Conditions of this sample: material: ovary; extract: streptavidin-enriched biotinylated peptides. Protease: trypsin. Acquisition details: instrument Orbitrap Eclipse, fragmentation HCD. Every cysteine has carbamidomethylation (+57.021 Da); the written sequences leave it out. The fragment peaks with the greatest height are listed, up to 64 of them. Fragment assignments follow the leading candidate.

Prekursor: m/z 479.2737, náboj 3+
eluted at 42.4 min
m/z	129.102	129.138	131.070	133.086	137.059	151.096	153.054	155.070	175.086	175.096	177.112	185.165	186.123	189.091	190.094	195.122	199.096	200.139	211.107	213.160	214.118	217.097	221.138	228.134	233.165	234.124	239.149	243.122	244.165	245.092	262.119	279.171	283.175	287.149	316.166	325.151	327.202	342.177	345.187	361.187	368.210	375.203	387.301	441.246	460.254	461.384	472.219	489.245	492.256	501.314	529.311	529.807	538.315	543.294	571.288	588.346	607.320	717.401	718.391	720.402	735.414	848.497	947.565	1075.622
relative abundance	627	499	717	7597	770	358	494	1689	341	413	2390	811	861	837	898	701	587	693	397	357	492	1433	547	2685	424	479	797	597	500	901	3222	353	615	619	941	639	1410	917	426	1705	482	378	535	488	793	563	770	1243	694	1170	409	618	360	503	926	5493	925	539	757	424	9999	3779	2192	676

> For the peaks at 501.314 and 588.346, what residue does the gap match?
Gap of 87.032 observed, consistent with residue mass 87.032 for serine (S).

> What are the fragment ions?
244.165: y2 +PK | 501.314: y4 +TR | 588.346: y5 +S | 735.414: y6 +F | 368.210: y6++ | 848.497: y7 +I | 947.565: y8 +V | 1075.622: y9 +Q | 538.315: y9++ | 262.119: b2 +FN | 361.187: b3 +V | 489.245: b4 +Q | 129.102: y1-H2O | 717.401: y6-H2O | 718.391: y6-NH3 | 529.311: y9-H2O++ | 529.807: y9-NH3++ | 245.092: b2-NH3 | 472.219: b4-NH3 | 571.288: b5-NH3 | 234.124: a2 | 185.165: internal-VI-CO | 186.123: internal-NV-CO | 200.139: internal-VQ-CO | 213.160: internal-VI | 214.118: internal-NV | 228.134: internal-VQ | 327.202: internal-VQV | 342.177: internal-NVQ | 345.187: internal-STR | 441.246: internal-NVQV | 492.256: internal-FSTR

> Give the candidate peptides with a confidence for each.
FNVQVIFSTRPK
Match confidence: 99%

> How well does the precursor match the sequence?
The expected m/z is 479.2734, making the error +0.7 ppm.

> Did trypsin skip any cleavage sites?
Zero.

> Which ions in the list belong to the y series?
y2, y4, y5, y6, y7, y8 and y9.

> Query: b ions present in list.
b2, b3 and b4.